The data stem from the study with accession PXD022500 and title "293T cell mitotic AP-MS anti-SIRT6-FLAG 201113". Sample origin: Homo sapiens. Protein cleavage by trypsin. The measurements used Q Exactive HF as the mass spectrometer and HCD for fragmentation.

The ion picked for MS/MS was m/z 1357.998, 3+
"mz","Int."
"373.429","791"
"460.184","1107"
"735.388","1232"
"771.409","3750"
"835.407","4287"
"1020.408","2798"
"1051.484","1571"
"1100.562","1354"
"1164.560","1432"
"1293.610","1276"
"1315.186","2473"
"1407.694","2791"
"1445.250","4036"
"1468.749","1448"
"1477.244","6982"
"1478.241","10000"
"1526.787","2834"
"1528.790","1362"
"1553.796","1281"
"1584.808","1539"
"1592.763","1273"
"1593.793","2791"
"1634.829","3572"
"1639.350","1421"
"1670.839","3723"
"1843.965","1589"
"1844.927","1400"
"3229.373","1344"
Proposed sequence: WGSEC[+57.0215]LATDVPLDTLESNLQHLSVLELTDSGALM[+15.9949]ANR
Confidence: probable
Modifications: carbamidomethylation on C5 and oxidation on M34 | Intensity explained: 53% | Cleavages seen: 8 of 36 | Protein match: Nuclear pore complex protein Nup160 (NUP160, Q12769) | Residues: 778-814 | Taxon: Homo sapiens | Residues the ladder does not order: W1-E4, C5-A7, T8-D9, P11-L25, T28-D29, S30-R37
Peak annotations:
- 460.18: b4
- 771.41: y8-CH4SO
- 835.41: y8
- 1020.41: b9
- 1051.48: y10
- 1100.56: y11-CH4SO
- 1164.56: y11
- 1293.61: y12
- 1445.25: y27-CH4SO++
- 1468.75: y27-NH3++
- 1477.24: y27++
- 1526.79: y28++
- 1528.79: y15-CH4SO
- 1634.83: y30++